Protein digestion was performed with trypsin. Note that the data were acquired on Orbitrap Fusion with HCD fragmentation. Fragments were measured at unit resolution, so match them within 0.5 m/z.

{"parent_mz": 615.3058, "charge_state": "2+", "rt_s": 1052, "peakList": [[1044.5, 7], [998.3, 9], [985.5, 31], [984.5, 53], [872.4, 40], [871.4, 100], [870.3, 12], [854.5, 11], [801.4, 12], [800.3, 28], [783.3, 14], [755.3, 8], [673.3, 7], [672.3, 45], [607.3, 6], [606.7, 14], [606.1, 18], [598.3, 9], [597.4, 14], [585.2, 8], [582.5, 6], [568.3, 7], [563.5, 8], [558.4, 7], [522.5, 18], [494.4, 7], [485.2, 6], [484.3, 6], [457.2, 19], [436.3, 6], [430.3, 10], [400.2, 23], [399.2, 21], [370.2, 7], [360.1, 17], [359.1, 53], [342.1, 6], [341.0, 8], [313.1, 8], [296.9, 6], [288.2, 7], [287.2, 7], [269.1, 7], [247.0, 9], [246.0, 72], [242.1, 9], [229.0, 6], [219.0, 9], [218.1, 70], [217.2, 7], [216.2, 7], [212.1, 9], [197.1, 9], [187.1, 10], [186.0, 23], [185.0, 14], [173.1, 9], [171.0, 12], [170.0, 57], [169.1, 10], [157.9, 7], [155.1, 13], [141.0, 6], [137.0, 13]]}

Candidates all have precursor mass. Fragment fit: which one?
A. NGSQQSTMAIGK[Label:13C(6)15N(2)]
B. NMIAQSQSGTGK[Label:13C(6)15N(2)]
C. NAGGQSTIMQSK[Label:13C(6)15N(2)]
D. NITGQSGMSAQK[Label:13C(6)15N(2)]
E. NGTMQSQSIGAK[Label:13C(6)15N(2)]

B, sequence NMIAQSQSGTGK[Label:13C(6)15N(2)]. Ion matches (b and y): 3 for A, 15 for B, 8 for C, 3 for D and 2 for E.

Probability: 99%
Ion assignments:
  137.0 y1-H2O
  155.1 y1
  212.1 y2
  218.1 a2
  229.0 b2-NH3
  246.0 b2
  313.1 y3
  341.0 b3-H2O
  359.1 b3
  360.1 b3 isotope
  370.2 y4
  430.3 b4
  436.3 y9 2+
  457.2 y5
  568.3 y6-NH3
  585.2 y6
  606.1 p-H2O 2+
  672.3 y7
  673.3 y7 isotope
  755.3 b7-H2O
  783.3 y8-NH3
  800.3 y8
  801.4 y8 isotope
  871.4 y9
  872.4 y9 isotope
  984.5 y10
  985.5 y10 isotope